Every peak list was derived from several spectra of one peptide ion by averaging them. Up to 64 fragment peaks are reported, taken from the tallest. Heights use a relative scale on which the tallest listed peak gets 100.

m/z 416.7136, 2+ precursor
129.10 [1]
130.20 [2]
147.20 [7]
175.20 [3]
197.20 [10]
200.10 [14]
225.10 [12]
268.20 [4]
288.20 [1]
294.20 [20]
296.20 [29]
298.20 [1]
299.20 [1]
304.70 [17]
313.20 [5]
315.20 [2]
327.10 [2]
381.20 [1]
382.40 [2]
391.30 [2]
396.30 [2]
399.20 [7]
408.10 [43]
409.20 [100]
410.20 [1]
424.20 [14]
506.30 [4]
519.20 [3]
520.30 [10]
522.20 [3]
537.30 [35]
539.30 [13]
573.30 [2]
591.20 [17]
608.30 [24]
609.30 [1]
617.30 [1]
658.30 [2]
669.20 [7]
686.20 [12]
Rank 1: E(pyro)IAQDFK
How sure: 99%
Formula: C38H57N9O12 | Monoisotopic mass: 831.4127 Da | Bonds covered: 5 of 6 | Residues the ladder does not order: E1-I2
Annotation:
129.10 [1] [?]
130.20 [2] [?]
147.20 [7] [y1+]
175.20 [3] [?]
197.20 [10] [a2+]
200.10 [14] [?]
225.10 [12] [b2+]
268.20 [4] [a3+]
288.20 [1] [?]
294.20 [20] [y2+]
296.20 [29] [b3+]
298.20 [1] [?]
299.20 [1] [?]
304.70 [17] [y5++]
313.20 [5] [?]
315.20 [2] [?]
327.10 [2] [?]
381.20 [1] [?]
382.40 [2] [?]
391.30 [2] [y3-H2O+]
396.30 [2] [?]
399.20 [7] [?]
408.10 [43] [parent-H2O++]
409.20 [100] [y3+]
410.20 [1] [y3+ M+1]
424.20 [14] [b4+]
506.30 [4] [?]
519.20 [3] [y4-H2O+]
520.30 [10] [y4-NH3+]
522.20 [3] [b5-NH3+]
537.30 [35] [y4+]
539.30 [13] [b5+]
573.30 [2] [?]
591.20 [17] [y5-NH3+]
608.30 [24] [y5+]
609.30 [1] [y5+ M+1]
617.30 [1] [?]
658.30 [2] [?]
669.20 [7] [b6-NH3+]
686.20 [12] [b6+]

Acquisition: This one is from Schizosaccharomyces pombe. Fragment ions were generated by CID. Fragment masses are of low resolution, good to about 0.5 m/z.